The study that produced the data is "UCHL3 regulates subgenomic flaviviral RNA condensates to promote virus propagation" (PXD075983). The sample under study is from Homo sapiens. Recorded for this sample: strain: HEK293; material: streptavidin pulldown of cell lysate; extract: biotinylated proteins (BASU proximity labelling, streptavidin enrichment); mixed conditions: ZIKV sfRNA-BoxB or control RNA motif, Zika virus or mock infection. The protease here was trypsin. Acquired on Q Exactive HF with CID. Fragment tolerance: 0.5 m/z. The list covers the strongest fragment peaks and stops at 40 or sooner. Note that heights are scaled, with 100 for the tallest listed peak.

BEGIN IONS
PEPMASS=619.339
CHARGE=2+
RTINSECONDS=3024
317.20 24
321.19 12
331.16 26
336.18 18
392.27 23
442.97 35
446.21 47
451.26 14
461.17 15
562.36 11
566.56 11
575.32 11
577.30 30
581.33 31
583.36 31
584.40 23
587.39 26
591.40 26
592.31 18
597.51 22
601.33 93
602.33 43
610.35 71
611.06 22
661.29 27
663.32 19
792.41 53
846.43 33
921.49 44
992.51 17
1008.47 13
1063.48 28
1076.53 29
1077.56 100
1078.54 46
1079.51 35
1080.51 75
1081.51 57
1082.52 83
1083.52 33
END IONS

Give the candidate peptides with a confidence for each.
1. [+304.2071]-SSLAEEAAR (very high)

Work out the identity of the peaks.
[(317.20, "y3"), (392.27, "b1"), (446.21, "y4"), (451.26, "a2"), (461.17, "b2-H2O"), (575.32, "y5"), (592.31, "b3"), (610.35, "p-H2O++"), (663.32, "b4"), (792.41, "b5"), (846.43, "y8"), (921.49, "b6"), (992.51, "b7"), (1063.48, "b8")]

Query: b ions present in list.
b1, b3, b4, b5, b6, b7 and b8.

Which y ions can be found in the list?
y3, y4, y5 and y8.

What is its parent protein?
Large ribosomal subunit protein uL4m (MRPL4, Q9BYD3), residues 22 to 30.